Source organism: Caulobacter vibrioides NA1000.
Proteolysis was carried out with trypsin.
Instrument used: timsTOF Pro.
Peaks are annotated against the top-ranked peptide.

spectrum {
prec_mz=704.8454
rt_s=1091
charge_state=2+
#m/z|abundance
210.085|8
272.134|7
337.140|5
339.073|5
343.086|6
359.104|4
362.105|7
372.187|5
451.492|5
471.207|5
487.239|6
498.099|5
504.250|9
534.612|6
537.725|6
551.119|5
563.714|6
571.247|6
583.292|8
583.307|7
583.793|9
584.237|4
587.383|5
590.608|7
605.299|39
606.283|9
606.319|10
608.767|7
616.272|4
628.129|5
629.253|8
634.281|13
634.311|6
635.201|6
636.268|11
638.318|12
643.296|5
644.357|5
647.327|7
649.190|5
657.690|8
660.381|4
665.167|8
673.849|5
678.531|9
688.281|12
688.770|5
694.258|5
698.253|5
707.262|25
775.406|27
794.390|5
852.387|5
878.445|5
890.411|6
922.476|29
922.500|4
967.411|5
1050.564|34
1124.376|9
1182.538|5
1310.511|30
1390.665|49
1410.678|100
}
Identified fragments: y4 504.250, y5 +T 605.299, y7 +AV 775.406, y8 +F 922.476, y9 +K 1050.564, y10++ +D 583.307, y11++ +Q 647.327, b5 634.281, y2-NH3 272.134, y11-H2O++ 638.318, b5-H2O 616.272, b6-NH3 688.281, a5 606.283, internal QDK 372.187
Call: DQDKFAVTSQNR - confident, 99%
Chemical formula: C58H93N19O22 | Calculated monoisotopic mass: 1407.6743 Da | Mass error: +1.4 ppm | Cleavages seen: 7 of 11 | Source protein: Acetyl-CoA acetyltransferase (CCNA_00544, A0A0H3C5Q0) | Position in protein: 173-184 | Species: Caulobacter vibrioides | Measured neutral mass: 1407.676 Da | Specificity: one end was not made by the enzyme